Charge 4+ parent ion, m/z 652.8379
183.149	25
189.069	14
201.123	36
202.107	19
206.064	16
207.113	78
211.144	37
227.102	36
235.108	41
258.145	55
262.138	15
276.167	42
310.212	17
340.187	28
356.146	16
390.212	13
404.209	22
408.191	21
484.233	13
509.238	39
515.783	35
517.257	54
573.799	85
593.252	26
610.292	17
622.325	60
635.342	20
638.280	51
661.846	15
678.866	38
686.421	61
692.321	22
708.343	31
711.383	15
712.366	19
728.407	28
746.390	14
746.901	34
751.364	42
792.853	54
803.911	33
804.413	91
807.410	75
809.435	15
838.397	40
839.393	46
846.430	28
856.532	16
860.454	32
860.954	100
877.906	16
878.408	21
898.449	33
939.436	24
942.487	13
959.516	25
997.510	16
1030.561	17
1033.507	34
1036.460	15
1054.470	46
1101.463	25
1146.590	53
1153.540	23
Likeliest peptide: GHRVEEVPELPLVVDTSLETC(pam)SK [likely]
Observed mass: 2607.322 Da
Assigned peaks:
310.21	int(PLV)
340.19	int(PEL)
404.21	b_7++
408.19	y_3
509.24	y_4
517.26	b_9++
573.80	b_10++
622.33	b_11++
638.28	y_5
678.87	b_12++
708.34	b_6
728.41	b_13++
751.36	y_6
807.41	b_7
838.40	y_7
939.44	y_8
942.49	y_17-NH3++
1033.51	b_9
1036.46	y_9-H2O
1054.47	y_9
1146.59	b_10
1153.54	y_10

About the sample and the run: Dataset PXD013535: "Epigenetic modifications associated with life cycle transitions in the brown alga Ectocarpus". Species sampled: Ectocarpus siliculosus. Sample conditions: strain: Ec32; material: histones from isolated nuclei; extract: acid-extracted histones, SDS-PAGE gel band, protease digest. Enzymatic digestion was performed using trypsin. Peptides were fragmented with HCD and the spectra were recorded on Q Exactive HF-X.